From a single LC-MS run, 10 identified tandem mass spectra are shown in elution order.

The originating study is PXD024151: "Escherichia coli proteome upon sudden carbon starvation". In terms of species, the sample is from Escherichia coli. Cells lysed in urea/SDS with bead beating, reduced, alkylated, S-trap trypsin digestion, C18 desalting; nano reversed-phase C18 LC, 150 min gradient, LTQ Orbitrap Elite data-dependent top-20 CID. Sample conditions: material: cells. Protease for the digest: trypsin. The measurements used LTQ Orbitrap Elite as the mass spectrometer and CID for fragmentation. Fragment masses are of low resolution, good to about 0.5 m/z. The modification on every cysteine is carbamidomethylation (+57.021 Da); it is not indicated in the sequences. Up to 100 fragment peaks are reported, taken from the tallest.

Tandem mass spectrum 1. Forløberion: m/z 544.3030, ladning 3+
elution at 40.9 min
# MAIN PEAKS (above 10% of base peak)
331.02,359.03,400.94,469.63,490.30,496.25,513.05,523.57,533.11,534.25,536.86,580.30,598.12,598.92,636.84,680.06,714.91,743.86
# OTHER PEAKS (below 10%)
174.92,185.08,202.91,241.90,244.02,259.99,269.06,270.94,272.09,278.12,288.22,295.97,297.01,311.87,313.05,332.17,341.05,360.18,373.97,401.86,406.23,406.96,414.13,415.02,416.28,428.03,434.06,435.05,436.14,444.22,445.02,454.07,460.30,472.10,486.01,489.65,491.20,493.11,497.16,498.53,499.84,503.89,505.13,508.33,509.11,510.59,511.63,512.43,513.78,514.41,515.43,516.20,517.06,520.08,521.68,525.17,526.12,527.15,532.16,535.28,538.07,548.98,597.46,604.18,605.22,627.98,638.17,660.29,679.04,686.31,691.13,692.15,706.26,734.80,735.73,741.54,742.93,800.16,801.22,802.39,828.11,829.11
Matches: {"TTGVISSNTVTRPAAR": "very strong, 99%"}
Mods: none; Cleavages seen: 6 of 15; Protein: N-acetylmuramoyl-L-alanine amidase AmiB (amiB, P26365); Precursor neutral mass: 1629.887 Da
Assignments: 202.91 -> b2 | 259.99 -> b3 | 331.02 -> a4 | 359.03 -> b4 | 360.18 -> b4 M+1 | 414.13 -> y4 | 472.10 -> b5 | 536.86 -> y10++ | 580.30 -> y11++ | 636.84 -> y12++ | 686.31 -> y13++ | 714.91 -> y14++

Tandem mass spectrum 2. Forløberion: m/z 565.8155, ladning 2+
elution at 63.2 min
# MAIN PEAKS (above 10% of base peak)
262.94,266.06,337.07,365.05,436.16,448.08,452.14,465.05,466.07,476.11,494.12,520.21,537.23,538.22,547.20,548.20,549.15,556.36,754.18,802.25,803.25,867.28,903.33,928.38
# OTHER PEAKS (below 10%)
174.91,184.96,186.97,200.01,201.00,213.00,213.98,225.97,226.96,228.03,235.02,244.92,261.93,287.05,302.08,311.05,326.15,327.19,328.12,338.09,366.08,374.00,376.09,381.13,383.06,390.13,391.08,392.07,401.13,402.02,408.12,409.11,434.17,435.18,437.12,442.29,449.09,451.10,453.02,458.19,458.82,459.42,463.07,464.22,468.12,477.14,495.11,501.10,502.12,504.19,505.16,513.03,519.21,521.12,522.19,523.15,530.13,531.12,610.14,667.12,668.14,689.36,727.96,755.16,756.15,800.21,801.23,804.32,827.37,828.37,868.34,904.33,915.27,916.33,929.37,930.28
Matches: {"NIVDAIDKSR": "strong, 90%"}
Mods: none; Cleavages seen: 4 of 9; Protein: D-alanine--D-alanine ligase A (ddlA, P0A6J9); Precursor neutral mass: 1129.616 Da
Assignments: 327.19 -> b3 | 390.13 -> y3 | 442.29 -> b4 | 556.36 -> precursor-H2O++ | 689.36 -> y6 | 903.33 -> y8 | 904.33 -> y8 M+1

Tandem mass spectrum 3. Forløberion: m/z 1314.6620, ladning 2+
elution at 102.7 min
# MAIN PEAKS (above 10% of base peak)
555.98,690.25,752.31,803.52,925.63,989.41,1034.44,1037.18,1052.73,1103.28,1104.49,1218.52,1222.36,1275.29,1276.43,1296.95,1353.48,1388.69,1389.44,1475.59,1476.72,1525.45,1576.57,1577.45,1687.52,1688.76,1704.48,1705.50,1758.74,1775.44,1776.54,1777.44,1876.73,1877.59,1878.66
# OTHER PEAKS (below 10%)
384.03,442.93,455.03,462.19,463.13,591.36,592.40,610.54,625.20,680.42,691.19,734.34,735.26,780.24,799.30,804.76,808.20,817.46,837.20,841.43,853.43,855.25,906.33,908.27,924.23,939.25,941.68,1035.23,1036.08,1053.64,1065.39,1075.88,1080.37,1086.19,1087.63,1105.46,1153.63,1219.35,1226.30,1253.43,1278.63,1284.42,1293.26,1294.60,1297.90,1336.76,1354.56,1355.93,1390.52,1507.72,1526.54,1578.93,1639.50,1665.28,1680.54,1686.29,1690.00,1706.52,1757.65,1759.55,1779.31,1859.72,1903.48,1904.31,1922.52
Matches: {"LPEDTPVTAQTSIGDNGEIVESTVR": "very strong, 99%"}
Mods: none; Cleavages seen: 16 of 24; Protein: Glucans biosynthesis protein G (mdoG, P67556); Precursor neutral mass: 2627.309 Da
Assignments: 455.03 -> b4 | 462.19 -> y4 | 555.98 -> b5 | 591.36 -> y5 | 625.20 -> a6 | 690.25 -> y6 | 691.19 -> y6 M+1 | 734.34 -> b7-H2O | 752.31 -> b7 | 803.52 -> y7 | 853.43 -> b8 | 906.33 -> b9-H2O | 924.23 -> b9 | 939.25 -> y18++ | 989.41 -> y9 | 1034.44 -> b10-H2O | 1037.18 -> y20++ | 1103.28 -> y10 | 1218.52 -> y11 | 1219.35 -> y11 M+1 | 1222.36 -> b12-H2O | 1275.29 -> y12 | 1276.43 -> y12 M+1 | 1353.48 -> b13 | 1354.56 -> b13 M+1 | 1388.69 -> y13 | 1475.59 -> y14 | 1476.72 -> y14 M+1 | 1507.72 -> b15-H2O | 1525.45 -> b15 | 1526.54 -> b15 M+1 | 1576.57 -> y15 | 1577.45 -> y15 M+1 | 1639.50 -> b16 | 1704.48 -> y16 | 1705.50 -> y16 M+1 | 1757.65 -> y17-H2O | 1758.74 -> y17-NH3 | 1759.55 -> y17-NH3 M+1 | 1775.44 -> y17 | 1776.54 -> y17 M+1 | 1859.72 -> y18-NH3 | 1876.73 -> y18

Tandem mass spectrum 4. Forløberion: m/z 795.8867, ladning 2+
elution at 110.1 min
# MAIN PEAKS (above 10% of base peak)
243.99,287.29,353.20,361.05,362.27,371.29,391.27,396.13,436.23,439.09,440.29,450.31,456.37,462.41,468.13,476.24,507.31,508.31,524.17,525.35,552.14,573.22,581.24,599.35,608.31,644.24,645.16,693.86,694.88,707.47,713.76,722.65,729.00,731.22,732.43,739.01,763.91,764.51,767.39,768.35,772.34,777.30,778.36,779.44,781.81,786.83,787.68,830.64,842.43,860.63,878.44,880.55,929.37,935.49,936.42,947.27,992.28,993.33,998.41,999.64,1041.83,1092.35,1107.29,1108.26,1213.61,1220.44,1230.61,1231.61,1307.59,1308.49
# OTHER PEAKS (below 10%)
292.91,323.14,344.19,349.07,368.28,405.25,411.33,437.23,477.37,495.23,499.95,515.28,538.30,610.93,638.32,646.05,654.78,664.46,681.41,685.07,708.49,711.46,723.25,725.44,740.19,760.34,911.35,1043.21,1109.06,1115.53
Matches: {"IGLSLDGGM(ox)SPADWR": "very strong, 99%"}
Mods: oxidation on M9; Cleavages seen: 10 of 14; Protein: Putative acyl-CoA thioester hydrolase YbhC (ybhC, P46130); Precursor neutral mass: 1589.759 Da
Assignments: 344.19 -> y2-NH3 | 353.20 -> b4-H2O | 361.05 -> y2 | 371.29 -> b4 | 468.13 -> y8++ | 476.24 -> y3 | 477.37 -> y3 M+1 | 581.24 -> b6-H2O | 599.35 -> b6 | 610.93 -> y11++ | 638.32 -> b7-H2O | 644.24 -> y5 | 645.16 -> y5 M+1 | 731.22 -> y6 | 786.83 -> precursor-H2O++ | 878.44 -> y7 | 929.37 -> b10-H2O | 935.49 -> y8 | 936.42 -> y8 M+1 | 947.27 -> b10 | 992.28 -> y9 | 993.33 -> y9 M+1 | 1107.29 -> y10 | 1108.26 -> y10 M+1 | 1115.53 -> b12 | 1220.44 -> y11 | 1230.61 -> b13 | 1231.61 -> b13 M+1 | 1307.59 -> y12 | 1308.49 -> y12 M+1

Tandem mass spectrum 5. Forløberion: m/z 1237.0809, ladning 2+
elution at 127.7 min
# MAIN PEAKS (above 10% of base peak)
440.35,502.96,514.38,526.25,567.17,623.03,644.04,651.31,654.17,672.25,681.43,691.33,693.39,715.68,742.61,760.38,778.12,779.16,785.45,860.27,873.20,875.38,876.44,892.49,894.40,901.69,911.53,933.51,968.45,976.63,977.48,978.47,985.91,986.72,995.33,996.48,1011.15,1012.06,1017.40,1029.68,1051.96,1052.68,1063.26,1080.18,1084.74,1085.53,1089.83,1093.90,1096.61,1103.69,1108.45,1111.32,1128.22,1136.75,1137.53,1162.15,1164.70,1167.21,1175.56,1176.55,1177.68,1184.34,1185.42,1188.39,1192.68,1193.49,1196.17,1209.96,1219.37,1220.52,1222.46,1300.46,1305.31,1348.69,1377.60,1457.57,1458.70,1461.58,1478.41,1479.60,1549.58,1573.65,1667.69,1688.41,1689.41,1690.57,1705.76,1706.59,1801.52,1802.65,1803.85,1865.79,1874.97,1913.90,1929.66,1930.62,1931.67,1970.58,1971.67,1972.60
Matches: {"SIGNMPPANQDHDTPLLQQYFS": "very strong, 99%"}
Mods: none; Cleavages seen: 8 of 21; Protein: Adenylate cyclase (cyaA, Q8XAP1); Precursor neutral mass: 2472.147 Da
Assignments: 502.96 -> b5 | 985.91 -> y17++ | 995.33 -> y8 | 996.48 -> y8 M+1 | 1108.45 -> y19++ | 1136.75 -> y20++ | 1184.34 -> b21++ or y21-H2O++ | 1193.49 -> y21++ | 1478.41 -> b14 | 1479.60 -> b14 M+1 | 1688.41 -> b16 | 1689.41 -> b16 M+1 | 1801.52 -> b17 | 1802.65 -> b17 M+1 | 1929.66 -> b18 | 1930.62 -> b18 M+1 | 1970.58 -> y17

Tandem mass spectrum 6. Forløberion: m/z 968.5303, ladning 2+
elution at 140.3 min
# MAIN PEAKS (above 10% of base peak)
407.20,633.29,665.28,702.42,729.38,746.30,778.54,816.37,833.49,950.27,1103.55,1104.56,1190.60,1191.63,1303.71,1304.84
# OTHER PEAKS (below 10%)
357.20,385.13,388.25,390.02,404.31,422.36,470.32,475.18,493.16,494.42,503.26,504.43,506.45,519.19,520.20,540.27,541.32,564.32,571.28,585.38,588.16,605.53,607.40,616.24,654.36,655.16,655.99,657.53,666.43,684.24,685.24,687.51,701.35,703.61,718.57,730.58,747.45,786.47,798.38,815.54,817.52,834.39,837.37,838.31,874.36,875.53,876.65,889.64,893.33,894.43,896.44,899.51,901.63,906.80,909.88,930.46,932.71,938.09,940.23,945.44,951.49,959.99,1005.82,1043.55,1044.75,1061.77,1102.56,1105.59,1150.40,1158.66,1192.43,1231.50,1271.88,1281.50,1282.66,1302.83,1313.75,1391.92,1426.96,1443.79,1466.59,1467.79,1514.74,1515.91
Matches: {"LLNEYLSPLDITAAQFK": "very strong, 99%"}
Mods: none; Cleavages seen: 12 of 16; Protein: Multiple antibiotic resistance protein MarR (marR, P27245); Precursor neutral mass: 1935.046 Da
Assignments: 422.36 -> y3 | 470.32 -> b4 | 493.16 -> y4 | 564.32 -> y5 | 616.24 -> b5-NH3 | 633.29 -> b5 | 665.28 -> y6 | 666.43 -> y6 M+1 | 729.38 -> b6-NH3 | 730.58 -> b6-NH3 M+1 | 746.30 -> b6 | 747.45 -> b6 M+1 | 778.54 -> y7 | 798.38 -> y14++ | 815.54 -> b7-H2O | 816.37 -> b7-NH3 | 817.52 -> b7-NH3 M+1 | 833.49 -> b7 | 834.39 -> b7 M+1 | 875.53 -> y8-H2O | 876.65 -> y8-H2O M+1 | 930.46 -> b8 | 1043.55 -> b9 | 1103.55 -> y10 | 1104.56 -> y10 M+1 | 1158.66 -> b10 | 1190.60 -> y11 | 1191.63 -> y11 M+1 | 1271.88 -> b11 | 1303.71 -> y12 | 1304.84 -> y12 M+1 | 1443.79 -> b13 | 1466.59 -> y13 | 1514.74 -> b14

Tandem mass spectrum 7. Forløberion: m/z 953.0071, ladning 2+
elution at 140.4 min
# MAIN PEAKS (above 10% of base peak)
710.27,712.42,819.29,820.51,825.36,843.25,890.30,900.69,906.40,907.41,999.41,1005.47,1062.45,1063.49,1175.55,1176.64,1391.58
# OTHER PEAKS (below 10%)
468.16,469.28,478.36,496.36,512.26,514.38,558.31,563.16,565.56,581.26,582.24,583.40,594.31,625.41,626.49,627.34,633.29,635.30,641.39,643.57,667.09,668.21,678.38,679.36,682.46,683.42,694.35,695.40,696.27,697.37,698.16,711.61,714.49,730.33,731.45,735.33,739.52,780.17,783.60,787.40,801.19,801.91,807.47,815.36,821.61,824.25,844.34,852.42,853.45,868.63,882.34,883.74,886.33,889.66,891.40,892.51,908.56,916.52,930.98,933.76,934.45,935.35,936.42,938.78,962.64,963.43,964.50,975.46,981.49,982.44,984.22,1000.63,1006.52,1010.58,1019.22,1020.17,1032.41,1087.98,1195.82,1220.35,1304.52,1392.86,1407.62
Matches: {"LAESLSEIGVPVFMADVK": "strong, 90%"}
Mods: none; Cleavages seen: 8 of 17; Protein: Uncharacterized protein YjgR (yjgR, P39342); Precursor neutral mass: 1904.000 Da
Assignments: 563.16 -> y5 | 710.27 -> y6 | 730.33 -> b7 | 731.45 -> b7 M+1 | 815.36 -> a8 | 825.36 -> b8-H2O | 843.25 -> b8 | 844.34 -> b8 M+1 | 882.34 -> b9-H2O | 906.40 -> y8 | 907.41 -> y8 M+1 | 981.49 -> b10-H2O | 982.44 -> b10-H2O M+1 | 999.41 -> b10 | 1005.47 -> y9 | 1006.52 -> y9 M+1 | 1062.45 -> y10 | 1063.49 -> y10 M+1 | 1175.55 -> y11 | 1176.64 -> y11 M+1 | 1304.52 -> y12 | 1391.58 -> y13

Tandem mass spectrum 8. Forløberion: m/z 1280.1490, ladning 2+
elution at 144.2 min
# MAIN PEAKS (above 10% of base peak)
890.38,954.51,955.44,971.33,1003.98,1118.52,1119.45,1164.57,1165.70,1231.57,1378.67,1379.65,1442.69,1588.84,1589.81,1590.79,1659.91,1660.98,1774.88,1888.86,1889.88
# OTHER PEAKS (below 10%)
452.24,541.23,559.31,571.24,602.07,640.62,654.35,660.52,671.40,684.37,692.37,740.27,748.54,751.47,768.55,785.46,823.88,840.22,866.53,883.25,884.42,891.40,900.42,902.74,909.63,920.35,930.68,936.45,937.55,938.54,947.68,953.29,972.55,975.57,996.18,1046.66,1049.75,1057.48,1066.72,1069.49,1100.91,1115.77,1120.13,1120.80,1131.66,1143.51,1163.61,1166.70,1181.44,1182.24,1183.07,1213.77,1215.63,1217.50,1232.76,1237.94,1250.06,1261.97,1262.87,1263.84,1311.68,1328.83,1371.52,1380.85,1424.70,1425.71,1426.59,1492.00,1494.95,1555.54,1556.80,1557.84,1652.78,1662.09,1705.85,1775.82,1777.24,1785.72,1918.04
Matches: {"TDINNLNDAPIFLDIDDEVVSVK": "very strong, 99%"}
Mods: none; Cleavages seen: 9 of 22; Protein: Type I restriction enzyme EcoKI endonuclease subunit (hsdR, P08956); Precursor neutral mass: 2558.283 Da
Assignments: 541.23 -> b5-NH3 | 654.35 -> b6-NH3 | 671.40 -> b6 | 785.46 -> b7 | 890.38 -> y8 | 891.40 -> y8 M+1 | 900.42 -> b8 | 954.51 -> b9-NH3 | 955.44 -> b9-NH3 M+1 | 971.33 -> b9 | 1118.52 -> y10 | 1119.45 -> y10 M+1 | 1164.57 -> b11-NH3 | 1165.70 -> b11-NH3 M+1 | 1231.57 -> y11 | 1232.76 -> y11 M+1 | 1311.68 -> b12-NH3 | 1378.67 -> y12 | 1379.65 -> y12 M+1 | 1424.70 -> b13-NH3 | 1425.71 -> b13-NH3 M+1 | 1556.80 -> b14 | 1557.84 -> b14 M+1 | 1588.84 -> y14 | 1589.81 -> y14 M+1 | 1652.78 -> b15-NH3 | 1659.91 -> y15 | 1660.98 -> y15 M+1 | 1774.88 -> y16 | 1775.82 -> y16 M+1 | 1888.86 -> y17 | 1889.88 -> y17 M+1

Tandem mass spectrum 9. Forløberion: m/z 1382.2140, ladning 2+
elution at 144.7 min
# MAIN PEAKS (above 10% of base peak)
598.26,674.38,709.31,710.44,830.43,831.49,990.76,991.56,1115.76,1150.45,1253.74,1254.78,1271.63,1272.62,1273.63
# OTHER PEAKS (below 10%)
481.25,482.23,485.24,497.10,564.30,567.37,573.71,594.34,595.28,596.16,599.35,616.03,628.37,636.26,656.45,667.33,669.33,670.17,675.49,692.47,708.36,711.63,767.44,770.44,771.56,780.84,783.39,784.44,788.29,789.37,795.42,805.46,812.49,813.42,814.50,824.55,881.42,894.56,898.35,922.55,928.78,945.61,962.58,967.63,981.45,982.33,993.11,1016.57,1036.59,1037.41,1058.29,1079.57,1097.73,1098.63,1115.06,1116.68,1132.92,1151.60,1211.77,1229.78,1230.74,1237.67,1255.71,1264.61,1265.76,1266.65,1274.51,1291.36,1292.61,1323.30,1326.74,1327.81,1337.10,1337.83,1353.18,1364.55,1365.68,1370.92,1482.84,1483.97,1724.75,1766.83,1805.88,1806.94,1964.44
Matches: {"(pyro)-QVCNLADPVGQVIDGGVLDSGLRLER": "very strong, 99%"}
Mods: cyclisation to pyroglutamate on the N-terminus; Cleavages seen: 9 of 25; Protein: Gamma-glutamyl phosphate reductase (proA, Q8X7N4); Precursor neutral mass: 2762.413 Da
Assignments: 485.24 -> b4 | 598.26 -> b5 | 599.35 -> b5 M+1 | 767.44 -> b7-NH3 | 812.49 -> y7-H2O | 813.42 -> y7-NH3 | 814.50 -> y7-NH3 M+1 | 830.43 -> y7 | 831.49 -> y7 M+1 | 881.42 -> b8 | 945.61 -> y8 | 962.58 -> b9-H2O | 990.76 -> y19++ | 1253.74 -> y12-H2O | 1254.78 -> y12-NH3 | 1255.71 -> y12-NH3 M+1 | 1264.61 -> b12 | 1271.63 -> y12 | 1272.62 -> y12 M+1 | 1326.74 -> y25++ | 1482.84 -> y14-NH3 | 1483.97 -> y14-NH3 M+1

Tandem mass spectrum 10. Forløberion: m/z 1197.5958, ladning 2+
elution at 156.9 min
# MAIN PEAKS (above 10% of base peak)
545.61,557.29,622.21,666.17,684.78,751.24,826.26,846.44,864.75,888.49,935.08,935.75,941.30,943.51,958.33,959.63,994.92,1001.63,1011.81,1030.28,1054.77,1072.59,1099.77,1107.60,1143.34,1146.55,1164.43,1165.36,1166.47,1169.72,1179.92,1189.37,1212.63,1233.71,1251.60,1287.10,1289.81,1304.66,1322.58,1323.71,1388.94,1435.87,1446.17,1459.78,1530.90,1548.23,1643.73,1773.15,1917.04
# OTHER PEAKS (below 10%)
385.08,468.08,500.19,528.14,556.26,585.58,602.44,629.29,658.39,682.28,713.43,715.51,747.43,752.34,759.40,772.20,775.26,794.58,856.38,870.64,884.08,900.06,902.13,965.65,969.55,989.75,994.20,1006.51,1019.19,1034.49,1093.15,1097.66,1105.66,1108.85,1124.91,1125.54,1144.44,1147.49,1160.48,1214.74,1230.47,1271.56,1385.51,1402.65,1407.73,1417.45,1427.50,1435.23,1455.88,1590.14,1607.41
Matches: {"EAMVASDAALLASGTAALECMLAK": "very strong, 99%"}
Mods: only the fixed ones; Cleavages seen: 12 of 23; Protein: Lipid-A-disaccharide synthase (lpxB, Q8X8X7); Precursor neutral mass: 2393.177 Da
Assignments: 622.21 -> y5 | 747.43 -> a8 | 751.24 -> y6 | 752.34 -> y6 M+1 | 775.26 -> b8 or y15++ | 846.44 -> b9 | 864.75 -> y7 | 935.75 -> y8 | 959.63 -> b10 | 1006.51 -> y9 | 1054.77 -> b11-H2O | 1072.59 -> b11 | 1097.66 -> y22++ | 1107.60 -> y10 | 1125.54 -> b12-H2O | 1146.55 -> y11-H2O | 1147.49 -> y11-H2O M+1 | 1164.43 -> y11 | 1165.36 -> y11 M+1 | 1212.63 -> b13-H2O | 1230.47 -> b13 | 1233.71 -> y12-H2O | 1251.60 -> y12 | 1304.66 -> y13-H2O | 1322.58 -> y13 | 1323.71 -> y13 M+1 | 1388.94 -> b15 | 1435.87 -> y14 | 1459.78 -> b16 | 1530.90 -> b17 | 1643.73 -> b18 | 1773.15 -> b19